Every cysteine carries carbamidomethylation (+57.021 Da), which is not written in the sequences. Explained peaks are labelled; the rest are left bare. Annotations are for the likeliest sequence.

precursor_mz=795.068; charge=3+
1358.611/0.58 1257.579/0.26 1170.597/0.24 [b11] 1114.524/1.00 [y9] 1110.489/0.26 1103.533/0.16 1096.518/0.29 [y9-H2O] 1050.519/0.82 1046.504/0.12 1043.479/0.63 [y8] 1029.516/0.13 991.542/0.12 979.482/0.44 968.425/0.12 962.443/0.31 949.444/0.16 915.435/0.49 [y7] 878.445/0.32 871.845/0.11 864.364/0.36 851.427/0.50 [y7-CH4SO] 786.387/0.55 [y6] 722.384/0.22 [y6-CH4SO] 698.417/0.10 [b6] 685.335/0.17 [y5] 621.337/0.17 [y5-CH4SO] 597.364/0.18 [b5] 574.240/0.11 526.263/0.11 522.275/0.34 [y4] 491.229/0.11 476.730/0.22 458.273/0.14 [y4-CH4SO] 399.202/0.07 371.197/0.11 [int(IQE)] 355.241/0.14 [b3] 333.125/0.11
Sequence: LIQEITASANEVAQETYSLM(ox)R
Assignment confidence: near certain, 99%
Matched intensity: 52% | Backbone bonds with an ion: 10 of 20 | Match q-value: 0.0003 | Observed mass: 2382.182 Da

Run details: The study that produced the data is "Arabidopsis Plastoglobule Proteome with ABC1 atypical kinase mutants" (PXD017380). The sample was obtained from Arabidopsis thaliana. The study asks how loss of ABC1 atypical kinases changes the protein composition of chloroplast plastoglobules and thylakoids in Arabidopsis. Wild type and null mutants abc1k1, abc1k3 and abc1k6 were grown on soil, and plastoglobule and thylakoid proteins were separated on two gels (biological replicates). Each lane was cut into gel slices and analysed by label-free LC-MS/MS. Experimental condition: strain: Col-0; time: 2.5 weeks growth; medium: soil, 16 hour photoperiod. Proteins were proteolysed with trypsin. Which instrument? Q Exactive.